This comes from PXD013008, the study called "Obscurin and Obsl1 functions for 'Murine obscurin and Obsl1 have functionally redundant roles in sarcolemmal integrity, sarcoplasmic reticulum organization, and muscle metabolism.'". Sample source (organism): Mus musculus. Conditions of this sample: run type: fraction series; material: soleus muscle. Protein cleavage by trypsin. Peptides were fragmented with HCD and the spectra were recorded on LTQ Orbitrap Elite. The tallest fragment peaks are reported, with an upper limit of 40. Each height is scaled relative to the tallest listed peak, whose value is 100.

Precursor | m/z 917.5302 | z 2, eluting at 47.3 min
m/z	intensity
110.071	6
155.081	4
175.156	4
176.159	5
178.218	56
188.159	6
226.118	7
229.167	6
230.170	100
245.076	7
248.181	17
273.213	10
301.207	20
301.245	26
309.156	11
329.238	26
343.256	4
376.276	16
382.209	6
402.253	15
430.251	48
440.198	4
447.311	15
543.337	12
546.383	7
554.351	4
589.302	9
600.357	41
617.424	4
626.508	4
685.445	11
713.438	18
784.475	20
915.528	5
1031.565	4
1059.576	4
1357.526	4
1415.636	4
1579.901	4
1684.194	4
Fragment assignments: 376.276 is y1 | 447.311 is y2 | 546.383 is y3 | 617.424 is y4 | 301.207 is b1 | 430.251 is b2 | 543.337 is b3 | 600.357 is b4 | 713.438 is b5 | 784.475 is b6 | 915.528 is b7 | 1059.576 is b9 | 273.213 is a1 | 402.253 is a2 | 685.445 is a5 | 230.170 is tag ion
Sequence: (+229.16)-AEIGIAMGSGTAVAK(+229.16) - very high, 99%
Mods: a TMT 6/10/11-plex tag on the N-terminus and a TMT 6/10/11-plex tag on K15
Bonds covered: 12 of 14
Precursor neutral mass: 1833.046 Da